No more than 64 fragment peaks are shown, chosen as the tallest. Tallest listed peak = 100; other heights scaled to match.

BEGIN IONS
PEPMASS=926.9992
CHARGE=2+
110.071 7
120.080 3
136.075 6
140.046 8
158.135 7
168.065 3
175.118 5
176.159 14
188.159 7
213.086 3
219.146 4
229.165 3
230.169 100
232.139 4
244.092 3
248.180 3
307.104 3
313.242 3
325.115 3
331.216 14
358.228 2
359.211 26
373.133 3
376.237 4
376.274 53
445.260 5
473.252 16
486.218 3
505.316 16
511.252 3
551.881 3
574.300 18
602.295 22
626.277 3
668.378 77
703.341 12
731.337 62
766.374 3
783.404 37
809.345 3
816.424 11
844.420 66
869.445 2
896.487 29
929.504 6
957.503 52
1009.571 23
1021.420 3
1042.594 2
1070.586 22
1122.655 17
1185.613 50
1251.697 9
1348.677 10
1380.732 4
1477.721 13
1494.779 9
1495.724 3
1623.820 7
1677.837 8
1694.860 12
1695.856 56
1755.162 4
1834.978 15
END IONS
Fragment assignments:
230.17  tag ion
668.38  y3
844.42  b5
731.34  b4
376.27  y1
957.50  b6
1185.61  b8
783.40  y4
896.49  y5
359.21  b1
1009.57  y6
602.30  b3
1070.59  b7
574.30  a3
1122.66  y7
473.25  b2
505.32  y2
331.22  a1
1477.72  b10
703.34  a4
816.42  a5
1348.68  b9
1251.70  y8
1494.78  y10
929.50  a6
136.08  immonium Y
445.26  a2
1380.73  y9
373.13  internal-NEE
486.22  internal-NEEL
766.37  y4-NH3
244.09  internal-NE
1042.59  a7
Interpretation: [+229.1629]-ENEELIIDYEK[+229.1629] 0.99
Calculated monoisotopic mass: 1851.9872 Da; Mass error: -1.8 ppm; Bonds covered: 10 of 10; From protein: Spectrin beta chain (NEMVEDRAFT_v1g165235, A7S1C0); Protein positions: 268-278; Protein's organism: Nematostella vectensis; Measured neutral mass: 1851.984 Da; Stretches of unproven order: none

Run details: Organism: Nematostella vectensis. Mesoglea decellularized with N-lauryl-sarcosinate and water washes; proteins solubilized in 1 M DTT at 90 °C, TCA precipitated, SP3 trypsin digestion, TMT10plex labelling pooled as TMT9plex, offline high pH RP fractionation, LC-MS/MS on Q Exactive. Sample details: material: decellularized mesoglea (extracellular matrix). Cleaved with trypsin. Instrument of acquisition: Q Exactive.